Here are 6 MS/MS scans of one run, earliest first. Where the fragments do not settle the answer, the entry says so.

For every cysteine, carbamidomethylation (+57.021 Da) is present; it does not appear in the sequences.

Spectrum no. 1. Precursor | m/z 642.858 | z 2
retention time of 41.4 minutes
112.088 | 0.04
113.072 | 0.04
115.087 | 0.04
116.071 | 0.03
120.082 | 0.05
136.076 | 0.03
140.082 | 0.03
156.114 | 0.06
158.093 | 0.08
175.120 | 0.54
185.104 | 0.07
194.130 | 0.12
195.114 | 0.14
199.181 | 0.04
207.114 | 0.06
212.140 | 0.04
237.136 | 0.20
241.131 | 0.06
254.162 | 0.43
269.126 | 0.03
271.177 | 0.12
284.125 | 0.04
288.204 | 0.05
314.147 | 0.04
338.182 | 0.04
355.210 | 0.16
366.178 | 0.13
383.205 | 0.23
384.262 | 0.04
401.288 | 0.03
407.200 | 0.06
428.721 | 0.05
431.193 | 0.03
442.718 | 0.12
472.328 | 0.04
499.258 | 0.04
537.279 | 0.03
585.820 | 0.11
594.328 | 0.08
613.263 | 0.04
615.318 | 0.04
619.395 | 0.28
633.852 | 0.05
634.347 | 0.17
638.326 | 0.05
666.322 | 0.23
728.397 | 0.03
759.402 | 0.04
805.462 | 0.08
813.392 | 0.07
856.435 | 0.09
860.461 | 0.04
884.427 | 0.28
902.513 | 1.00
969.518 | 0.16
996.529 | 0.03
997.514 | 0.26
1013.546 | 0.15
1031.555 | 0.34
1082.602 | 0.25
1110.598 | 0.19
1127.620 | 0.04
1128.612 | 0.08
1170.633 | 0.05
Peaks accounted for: y(1) +R 175.120; y(2) +L 288.204; y(3) +L 401.288; y(4) +A 472.328; y(5) +F 619.395; y(7) +GE 805.462; y(8) +P 902.513; y(9) +E 1031.555; y(10)^2 +R 594.328; b(2) +PR 254.162; b(3) +E 383.205; b(5) +PG 537.279; b(6) +E 666.322; b(7) +F 813.392; b(7)^2 407.200; b(8) +A 884.427; b(8)^2 442.718; b(9) +L 997.514; b(9)^2 499.258; b(10) +L 1110.598; y(1)-NH3 158.093; y(2)-NH3 271.177; y(3)-NH3 384.262; y(9)-H2O 1013.546; y(10)-NH3 1170.633; y(10)-NH3^2 585.820; b(2)-NH3 237.136; b(3)-NH3 366.178; a(3) 355.210; a(6) 638.326; a(8) 856.435; a(9) 969.518; a(10) 1082.602; precursor-H2O^2 633.852; precursor-NH3^2 634.347; internal-EPG 284.125; internal-PGEF 431.193; internal-PGEFAL 615.318; immonium R-NH3 112.088; immonium F 120.082
Assignment: PREPGEFALLR
Conf.: 99%

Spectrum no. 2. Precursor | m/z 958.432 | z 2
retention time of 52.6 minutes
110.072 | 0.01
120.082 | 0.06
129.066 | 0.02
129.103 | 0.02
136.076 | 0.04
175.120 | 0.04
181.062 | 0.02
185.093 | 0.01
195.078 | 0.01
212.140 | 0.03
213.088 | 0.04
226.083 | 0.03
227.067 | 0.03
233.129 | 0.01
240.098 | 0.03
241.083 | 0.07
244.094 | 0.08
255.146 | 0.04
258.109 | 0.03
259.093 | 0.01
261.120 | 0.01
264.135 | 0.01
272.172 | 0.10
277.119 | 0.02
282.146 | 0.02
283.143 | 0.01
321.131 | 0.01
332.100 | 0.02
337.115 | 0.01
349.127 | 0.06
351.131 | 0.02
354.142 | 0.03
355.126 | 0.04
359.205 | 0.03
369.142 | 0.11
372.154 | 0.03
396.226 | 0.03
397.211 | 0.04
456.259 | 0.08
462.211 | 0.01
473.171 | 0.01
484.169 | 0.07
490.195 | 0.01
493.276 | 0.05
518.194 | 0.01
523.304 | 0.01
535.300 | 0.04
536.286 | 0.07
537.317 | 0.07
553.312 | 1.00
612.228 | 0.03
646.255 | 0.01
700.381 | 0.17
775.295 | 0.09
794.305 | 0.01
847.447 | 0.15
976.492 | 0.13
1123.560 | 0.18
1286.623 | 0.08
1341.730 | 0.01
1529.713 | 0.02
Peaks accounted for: y(1) +R 175.120; y(2) +P 272.172; y(3) +S 359.205; y(4) +P 456.259; y(5) +P 553.312; y(6) +F 700.381; y(7) +F 847.447; y(8) +E 976.492; y(9) +F 1123.560; y(10) +Y 1286.623; y(12) +DQ 1529.713; b(2) +EE 259.093; y(2)-NH3 255.146; y(5)-H2O 535.300; y(5)-NH3 536.286; b(2)-H2O 241.083; b(3)-H2O 369.142; b(4)-H2O 484.169; b(5)-H2O 612.228; b(6)-H2O 775.295; internal-PS 185.093; internal-EQ-H2O 240.098; internal-QD 244.094; internal-EQ 258.109; internal-PPS-H2O 264.135; internal-FE 277.119; internal-PPS 282.146; internal-QDQ 372.154; immonium F 120.082; immonium Y 136.076
Assignment: EEQDQYFEFFPPSPR
Conf.: 99%

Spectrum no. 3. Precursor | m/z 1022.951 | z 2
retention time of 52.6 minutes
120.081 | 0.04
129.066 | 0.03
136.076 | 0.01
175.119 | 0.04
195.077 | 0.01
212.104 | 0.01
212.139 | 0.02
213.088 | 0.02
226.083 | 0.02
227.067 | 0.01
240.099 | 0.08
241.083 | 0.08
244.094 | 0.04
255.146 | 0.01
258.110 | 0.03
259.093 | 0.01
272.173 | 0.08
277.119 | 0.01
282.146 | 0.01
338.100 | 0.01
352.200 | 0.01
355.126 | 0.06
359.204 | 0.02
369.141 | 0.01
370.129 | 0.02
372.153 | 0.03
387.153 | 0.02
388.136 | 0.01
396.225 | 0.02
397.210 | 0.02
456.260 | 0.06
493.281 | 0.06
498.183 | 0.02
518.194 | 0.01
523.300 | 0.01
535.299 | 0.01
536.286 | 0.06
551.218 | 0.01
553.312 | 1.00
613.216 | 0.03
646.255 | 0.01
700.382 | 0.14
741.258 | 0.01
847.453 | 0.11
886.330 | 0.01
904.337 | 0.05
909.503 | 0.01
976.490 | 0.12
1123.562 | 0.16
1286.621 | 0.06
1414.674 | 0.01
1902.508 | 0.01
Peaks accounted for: y(1) +R 175.119; y(2) +P 272.173; y(3) +S 359.204; y(4) +P 456.260; y(5) +P 553.312; y(6) +F 700.382; y(7) +F 847.453; y(8) +E 976.490; y(9) +F 1123.562; y(10) +Y 1286.621; y(11) +Q 1414.674; b(2) +QE 258.110; b(3) +E 387.153; y(2)-NH3 255.146; y(5)-H2O 535.299; y(5)-NH3 536.286; b(2)-H2O 240.099; b(2)-NH3 241.083; b(3)-H2O 369.141; b(3)-NH3 370.129; b(4)-H2O 498.183; b(5)-H2O 613.216; b(7)-H2O 904.337; internal-DQ 244.094; internal-EE 259.093; internal-FE 277.119; internal-PPS 282.146; internal-EEQ(deam) 388.136; immonium F 120.081; immonium Y 136.076
Assignment: QEEQ(deam)DQYFEFFPPSPR
Conf.: 80%
Runners-up: QEEQDQ(deam)YFEFFPPSPR [10%]; QEEQDQYFEFFPPSPR as its M+1 isotope [5%]

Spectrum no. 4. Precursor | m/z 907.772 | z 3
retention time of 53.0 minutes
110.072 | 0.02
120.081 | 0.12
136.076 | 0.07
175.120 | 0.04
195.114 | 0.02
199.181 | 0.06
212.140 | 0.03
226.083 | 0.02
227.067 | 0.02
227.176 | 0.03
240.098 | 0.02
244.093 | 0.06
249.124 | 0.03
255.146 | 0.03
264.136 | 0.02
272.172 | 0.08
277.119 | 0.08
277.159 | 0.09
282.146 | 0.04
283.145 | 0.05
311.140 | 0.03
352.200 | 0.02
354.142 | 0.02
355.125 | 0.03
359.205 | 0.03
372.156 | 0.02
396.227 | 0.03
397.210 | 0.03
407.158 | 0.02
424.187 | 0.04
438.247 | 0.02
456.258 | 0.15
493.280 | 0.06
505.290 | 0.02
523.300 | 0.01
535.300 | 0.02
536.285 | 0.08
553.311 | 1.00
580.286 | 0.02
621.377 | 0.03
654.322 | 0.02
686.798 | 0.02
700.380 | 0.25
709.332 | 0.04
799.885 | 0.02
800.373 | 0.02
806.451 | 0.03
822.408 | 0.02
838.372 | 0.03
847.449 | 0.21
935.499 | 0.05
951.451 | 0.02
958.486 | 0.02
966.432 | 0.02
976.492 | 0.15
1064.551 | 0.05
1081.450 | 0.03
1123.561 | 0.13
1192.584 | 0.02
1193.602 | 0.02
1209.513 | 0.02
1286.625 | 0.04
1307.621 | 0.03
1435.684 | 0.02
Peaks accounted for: y(1) +R 175.120; y(2) +P 272.172; y(3) +S 359.205; y(4) +P 456.258; y(5) +P 553.311; y(5)^2 277.159; y(6) +F 700.380; y(7) +F 847.449; y(8) +E 976.492; y(9) +F 1123.561; y(10) +Y 1286.625; b(2) +LL 227.176; b(6) 621.377; b(8) +GQ 806.451; b(9) +E 935.499; b(12) +EQD 1307.621; b(12)^2 654.322; b(13) +Q 1435.684; b(14)^2 +Y 799.885; y(2)-NH3 255.146; y(4)-H2O 438.247; y(5)-H2O 535.300; y(5)-NH3 536.285; y(8)-H2O 958.486; a(2) 199.181; internal-PP 195.114; internal-QD 244.093; internal-FE-CO 249.124; internal-PPS-H2O 264.136; internal-FE 277.119; internal-PPS 282.146; internal-YF-CO 283.145; internal-YF 311.140; internal-QDQ 372.156; internal-DQY 407.158; internal-FEF 424.187; immonium H 110.072; immonium F 120.081; immonium Y 136.076
Assignment: LLSGLHGQEEQDQYFEFFPPSPR
Conf.: 99%

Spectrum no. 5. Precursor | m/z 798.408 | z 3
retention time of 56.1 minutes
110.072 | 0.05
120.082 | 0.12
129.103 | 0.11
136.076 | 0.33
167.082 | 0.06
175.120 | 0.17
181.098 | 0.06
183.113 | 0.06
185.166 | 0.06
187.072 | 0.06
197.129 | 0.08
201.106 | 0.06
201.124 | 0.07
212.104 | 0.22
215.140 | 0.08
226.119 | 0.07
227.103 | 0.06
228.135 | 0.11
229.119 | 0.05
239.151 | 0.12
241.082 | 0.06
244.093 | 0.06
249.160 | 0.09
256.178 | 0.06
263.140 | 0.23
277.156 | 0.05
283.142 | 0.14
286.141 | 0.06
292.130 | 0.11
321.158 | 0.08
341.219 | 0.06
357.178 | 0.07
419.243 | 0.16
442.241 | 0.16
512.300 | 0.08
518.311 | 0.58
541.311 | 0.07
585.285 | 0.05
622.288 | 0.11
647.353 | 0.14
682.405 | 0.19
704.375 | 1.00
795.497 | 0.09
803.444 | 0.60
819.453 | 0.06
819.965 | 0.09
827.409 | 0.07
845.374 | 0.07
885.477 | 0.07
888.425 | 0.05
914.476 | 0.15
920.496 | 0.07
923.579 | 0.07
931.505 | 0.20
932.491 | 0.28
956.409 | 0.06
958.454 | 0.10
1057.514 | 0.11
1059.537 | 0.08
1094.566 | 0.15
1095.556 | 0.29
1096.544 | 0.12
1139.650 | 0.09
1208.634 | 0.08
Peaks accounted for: y(2) +PF 263.140; y(3) +R 419.243; y(4) +V 518.311; y(5) +E 647.353; y(6) +G 704.375; y(7) +V 803.444; y(8) +Q(deam) 932.491; y(9) +Y 1095.556; y(10) +L 1208.634; b(7) 845.374; b(8) +L 958.454; b(9) +V 1057.514; y(8)-H2O 914.476; a(2) 201.106; internal-GE 187.072; internal-Q(deam)V-CO 201.124; internal-VQ 228.135; internal-Q(deam)V 229.119; internal-NE 244.093; internal-LY-CO 249.160; internal-VR 256.178; internal-LY 277.156; internal-Q(deam)VG 286.141; internal-LVQ 341.219; internal-NEL 357.178; internal-GEVR 442.241; internal-PMNKN 585.285; immonium F 120.082; immonium Y 136.076
Assignment: MPMNKNELVQLYQ(deam)VGEVRPF
Conf.: 80%
Runners-up: MPMNKNELVQ(deam)LYQVGEVRPF [20%]

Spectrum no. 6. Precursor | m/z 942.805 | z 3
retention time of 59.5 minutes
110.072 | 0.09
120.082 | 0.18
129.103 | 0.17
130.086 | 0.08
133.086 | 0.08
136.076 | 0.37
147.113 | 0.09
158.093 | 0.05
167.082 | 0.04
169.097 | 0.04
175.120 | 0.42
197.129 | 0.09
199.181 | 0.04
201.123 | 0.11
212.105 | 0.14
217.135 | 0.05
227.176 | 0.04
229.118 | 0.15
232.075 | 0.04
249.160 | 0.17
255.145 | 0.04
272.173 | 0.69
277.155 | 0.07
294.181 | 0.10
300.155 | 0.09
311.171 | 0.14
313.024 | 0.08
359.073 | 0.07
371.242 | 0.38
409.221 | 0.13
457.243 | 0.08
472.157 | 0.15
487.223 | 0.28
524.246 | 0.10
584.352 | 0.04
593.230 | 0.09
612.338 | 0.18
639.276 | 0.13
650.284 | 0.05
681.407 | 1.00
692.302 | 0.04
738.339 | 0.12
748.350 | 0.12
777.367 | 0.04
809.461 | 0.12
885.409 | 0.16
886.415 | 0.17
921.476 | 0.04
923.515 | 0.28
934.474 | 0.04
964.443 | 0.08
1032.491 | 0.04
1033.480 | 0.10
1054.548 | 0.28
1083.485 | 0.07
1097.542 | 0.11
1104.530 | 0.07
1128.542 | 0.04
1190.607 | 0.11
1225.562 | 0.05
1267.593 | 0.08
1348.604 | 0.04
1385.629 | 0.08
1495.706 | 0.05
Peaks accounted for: y(1) +R 175.120; y(2) +P 272.173; y(3) +V 371.242; y(5) +NV 584.352; y(6) +P 681.407; y(7) +Q 809.461; y(8) +N 923.515; y(9) +M 1054.548; b(2) +YL 277.155; b(11) 1267.593; b(13) +VE 1495.706; b(13)^2 748.350; b(15)^2 +YI 886.415; y(1)-NH3 158.093; y(2)-NH3 255.145; a(2) 249.160; internal-VP 197.129; internal-VE-CO 201.123; internal-PN 212.105; internal-VE 229.118; internal-LGE 300.155; internal-PNV 311.171; internal-PHDQD 593.230; internal-PHDQDV 692.302; immonium H 110.072; immonium Y 136.076
Assignment: YLGELPHDQDVVEYIMNQPNVVPR as its M+1 isotope
Conf.: 90%

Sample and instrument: The sample was taken from Homo sapiens. The fragmentation method was HCD.